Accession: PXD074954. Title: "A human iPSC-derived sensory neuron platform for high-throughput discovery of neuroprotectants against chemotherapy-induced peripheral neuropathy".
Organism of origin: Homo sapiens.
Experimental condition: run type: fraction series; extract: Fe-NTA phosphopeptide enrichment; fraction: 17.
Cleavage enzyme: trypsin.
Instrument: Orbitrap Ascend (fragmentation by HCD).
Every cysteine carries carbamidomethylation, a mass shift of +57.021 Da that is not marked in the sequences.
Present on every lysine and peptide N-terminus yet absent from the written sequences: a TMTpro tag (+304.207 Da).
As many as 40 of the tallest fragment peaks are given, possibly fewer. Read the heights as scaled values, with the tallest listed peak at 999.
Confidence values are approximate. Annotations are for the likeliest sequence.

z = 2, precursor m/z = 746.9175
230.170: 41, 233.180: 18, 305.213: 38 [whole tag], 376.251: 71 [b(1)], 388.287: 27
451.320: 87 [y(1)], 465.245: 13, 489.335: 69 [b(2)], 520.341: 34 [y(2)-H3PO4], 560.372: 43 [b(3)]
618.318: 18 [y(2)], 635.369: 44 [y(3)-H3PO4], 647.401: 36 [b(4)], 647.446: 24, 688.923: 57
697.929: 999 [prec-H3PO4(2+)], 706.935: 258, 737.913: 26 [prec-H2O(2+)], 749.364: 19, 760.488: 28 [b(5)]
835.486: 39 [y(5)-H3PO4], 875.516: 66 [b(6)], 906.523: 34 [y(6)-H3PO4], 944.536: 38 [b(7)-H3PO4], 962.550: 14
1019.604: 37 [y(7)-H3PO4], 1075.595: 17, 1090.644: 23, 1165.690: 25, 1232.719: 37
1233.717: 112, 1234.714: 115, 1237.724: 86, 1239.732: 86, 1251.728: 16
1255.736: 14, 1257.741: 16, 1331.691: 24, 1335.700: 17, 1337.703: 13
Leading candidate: ALASIDS(ph)K, almost certain, 99%
Mods: phosphorylation on S7
Molecular formula: C50[13C]14H112N11[15N]4O22P
Theoretical neutral mass: 1491.8195 Da
Error: +0.6 ppm
Matched intensity: 61%
Bond coverage: 7 of 7
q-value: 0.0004
Protein: Vinculin (VCL, P18206)
Position in protein: 269-276
Protein's organism: Homo sapiens
Stretches of unproven order: none